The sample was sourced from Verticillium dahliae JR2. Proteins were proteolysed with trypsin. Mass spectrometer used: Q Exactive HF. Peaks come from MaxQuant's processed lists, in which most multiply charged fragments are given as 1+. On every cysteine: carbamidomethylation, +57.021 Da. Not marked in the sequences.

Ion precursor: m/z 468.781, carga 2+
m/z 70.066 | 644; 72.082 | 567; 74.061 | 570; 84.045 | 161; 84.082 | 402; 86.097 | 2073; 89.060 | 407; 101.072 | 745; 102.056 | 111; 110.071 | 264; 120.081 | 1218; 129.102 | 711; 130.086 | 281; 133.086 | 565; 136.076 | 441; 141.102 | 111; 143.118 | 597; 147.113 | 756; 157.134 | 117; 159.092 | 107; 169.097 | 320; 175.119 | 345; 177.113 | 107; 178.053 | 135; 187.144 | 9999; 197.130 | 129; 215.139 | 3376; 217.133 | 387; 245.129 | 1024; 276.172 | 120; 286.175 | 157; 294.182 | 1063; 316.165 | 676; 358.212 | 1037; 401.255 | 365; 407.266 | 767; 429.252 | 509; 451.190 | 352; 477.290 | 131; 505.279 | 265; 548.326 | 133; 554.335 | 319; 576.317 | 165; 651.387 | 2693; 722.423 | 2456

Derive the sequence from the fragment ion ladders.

The precursor ion at m/z 468.781 carries charge 2+, so its neutral mass is 935.547 Da.

Reading the y ions from the C-terminus, with water plus a proton (19.018) as the start:
y1 147.113: +128.095 = K
y2 294.182: +147.069 = F
y3 407.266: +113.084 = L/I
y4 554.335: +147.069 = F
y5 651.387: +97.052 = P
y6 722.423: +71.036 = A
Difference between MH+ and the last y ion: 214.13 = a gap that may be L/I + T (this step gives no order)

b-ion ladder, read starting at the N-terminus, from a single proton (1.007):
b2 215.139: +214.132 = a gap that may be L/I + T (this step gives no order)
b3 286.175: +71.036 = A

That gives {214.132}APFLFK; these steps do not settle the rest. L = Leu or Ile.

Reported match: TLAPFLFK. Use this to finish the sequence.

The gap of 214.132 is TL, calculated 214.132.
Its calculated mass is 935.548 Da, and the precursor gives 935.547.

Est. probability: 0.99
Explained peaks: 70.066 -> imm(P), 74.061 -> a1, 84.082 -> imm(K-NH3), 86.097 -> imm(L/I), 120.081 -> imm(F), 129.102 -> y1-H2O, 130.086 -> y1-NH3, 141.102 -> AP-CO internal, 147.113 -> y1, 169.097 -> AP internal, 187.144 -> a2, 197.130 -> b2-H2O, 215.139 -> b2, 217.133 -> PF-CO internal, 245.129 -> PF internal, 276.172 -> y2-H2O, 286.175 -> b3, 294.182 -> y2, 316.165 -> APF internal, 358.212 -> PFL internal, 407.266 -> y3, 429.252 -> LAPF internal, 505.279 -> PFLF internal, 554.335 -> y4, 651.387 -> y5, 722.423 -> y6